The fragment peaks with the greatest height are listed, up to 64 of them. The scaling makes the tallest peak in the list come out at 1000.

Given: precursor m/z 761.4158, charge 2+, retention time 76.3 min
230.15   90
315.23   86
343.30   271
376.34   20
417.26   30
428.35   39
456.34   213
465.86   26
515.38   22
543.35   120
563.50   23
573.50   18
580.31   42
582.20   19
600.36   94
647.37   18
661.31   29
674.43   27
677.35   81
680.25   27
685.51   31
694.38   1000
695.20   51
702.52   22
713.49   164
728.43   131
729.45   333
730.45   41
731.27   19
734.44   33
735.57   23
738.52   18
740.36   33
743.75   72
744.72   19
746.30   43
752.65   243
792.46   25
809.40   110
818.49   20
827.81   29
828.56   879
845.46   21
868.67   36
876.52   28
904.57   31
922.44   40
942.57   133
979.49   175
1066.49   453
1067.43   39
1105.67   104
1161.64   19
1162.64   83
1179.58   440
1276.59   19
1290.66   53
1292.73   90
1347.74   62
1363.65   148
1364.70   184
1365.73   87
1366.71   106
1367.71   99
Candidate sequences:
- [TMT6plex]-LISGIDNYGQGR | 98%
Molecular formula: C63[13C]4H109N18[15N]O21
Error: +1.3 ppm
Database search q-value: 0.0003
Source protein: Integrator complex subunit 6-like (INTS6L, Q5JSJ4)
Protein positions: 104-115
Organism: Homo sapiens
Peak annotations: 417.26 = y4 | 580.31 = y5 | 694.38 = y6 | 809.40 = y7 | 922.44 = y8 | 979.49 = y9 | 1066.49 = y10 | 1179.58 = y11 | 343.30 = b1 | 456.34 = b2 | 543.35 = b3 | 600.36 = b4 | 713.49 = b5 | 828.56 = b6 | 942.57 = b7 | 1105.67 = b8 | 1162.64 = b9 | 1290.66 = b10 | 1347.74 = b11 | 677.35 = y6-NH3 | 792.46 = y7-NH3 | 904.57 = y8-H2O | 1161.64 = y11-H2O | 315.23 = a1 | 428.35 = a2 | 515.38 = a3 | 685.51 = a5 | 752.65 = parent-H2O 2+ | 695.20 = y6 M+1 | 1067.43 = y10 M+1

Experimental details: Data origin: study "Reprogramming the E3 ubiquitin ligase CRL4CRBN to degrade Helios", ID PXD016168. Taxon: Homo sapiens. The sample: run type: fraction series; strain: Jurkat; material: cells; health: T-cell acute lymphoblastic leukemia cell line; time: 4 hours; tmt channels: vehicle (DMSO) x3, ALV1 1 µM, ALV2 1 µM; fraction: 9. The digesting enzyme was trypsin. Recorded with CID fragmentation (instrument: Orbitrap Fusion Lumos). Fragment tolerance: 0.5 m/z.